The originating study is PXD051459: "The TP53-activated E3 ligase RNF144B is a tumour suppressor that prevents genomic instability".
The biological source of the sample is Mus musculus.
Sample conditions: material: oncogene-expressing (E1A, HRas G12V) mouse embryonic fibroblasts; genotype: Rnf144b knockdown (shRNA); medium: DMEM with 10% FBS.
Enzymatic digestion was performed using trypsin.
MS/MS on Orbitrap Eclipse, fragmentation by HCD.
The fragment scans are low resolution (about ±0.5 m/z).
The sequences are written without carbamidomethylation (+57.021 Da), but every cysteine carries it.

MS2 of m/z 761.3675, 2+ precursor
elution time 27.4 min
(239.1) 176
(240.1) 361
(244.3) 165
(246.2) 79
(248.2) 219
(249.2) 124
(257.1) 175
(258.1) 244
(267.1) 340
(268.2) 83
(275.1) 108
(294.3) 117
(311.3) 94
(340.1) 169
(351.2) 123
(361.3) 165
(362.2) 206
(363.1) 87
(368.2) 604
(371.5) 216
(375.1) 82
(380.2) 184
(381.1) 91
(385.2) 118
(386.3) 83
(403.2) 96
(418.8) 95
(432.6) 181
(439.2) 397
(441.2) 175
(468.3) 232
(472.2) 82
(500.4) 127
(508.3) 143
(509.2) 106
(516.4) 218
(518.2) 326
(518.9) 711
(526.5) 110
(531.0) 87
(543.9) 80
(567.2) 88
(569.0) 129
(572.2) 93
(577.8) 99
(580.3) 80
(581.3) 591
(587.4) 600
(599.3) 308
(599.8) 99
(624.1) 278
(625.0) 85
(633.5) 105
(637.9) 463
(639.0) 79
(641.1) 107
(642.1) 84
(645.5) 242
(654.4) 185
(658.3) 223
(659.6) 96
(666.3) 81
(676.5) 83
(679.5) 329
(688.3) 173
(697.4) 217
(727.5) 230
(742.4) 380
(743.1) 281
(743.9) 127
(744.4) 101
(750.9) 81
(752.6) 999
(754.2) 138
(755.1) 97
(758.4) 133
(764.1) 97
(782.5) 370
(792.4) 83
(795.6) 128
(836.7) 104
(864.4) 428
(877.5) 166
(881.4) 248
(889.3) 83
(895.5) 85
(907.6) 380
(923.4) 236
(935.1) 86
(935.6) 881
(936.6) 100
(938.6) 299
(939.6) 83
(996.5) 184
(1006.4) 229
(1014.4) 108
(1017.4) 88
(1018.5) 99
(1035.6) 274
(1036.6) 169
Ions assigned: 240.1 [b2] | 257.1 [y2-H2O] | 275.1 [y2] | 340.1 [a3] | 351.2 [b3-NH3] | 368.2 [b3] | 385.2 [y3-H2O] | 403.2 [y3] | 439.2 [b4] | 508.3 [b5-H2O] | 516.4 [y4] | 645.5 [y5] | 752.6 [precursor-H2O++] | 782.5 [y6] | 877.5 [b8] | 881.4 [y7] | 996.5 [y8] | 1006.4 [b9]
Proposed peptide: (pyro)-QQQASDVHELQQK
P(correct): 0.99
Not ruled out: none
Mods: cyclisation to pyroglutamate on the N-terminus; Formula: C63H100N20O24; Monoisotopic mass: 1520.7219 Da; Mass error: -1.0 ppm; Intensity explained: 25%; Cleavages seen: 10 of 12; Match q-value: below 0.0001; Source protein: GRIP and coiled-coil domain-containing protein 2 (Gcc2, Q8CHG3); Position in protein: 505-517; Species: Mus musculus; Residues the ladder does not order: Q1-Q2, Q12-K13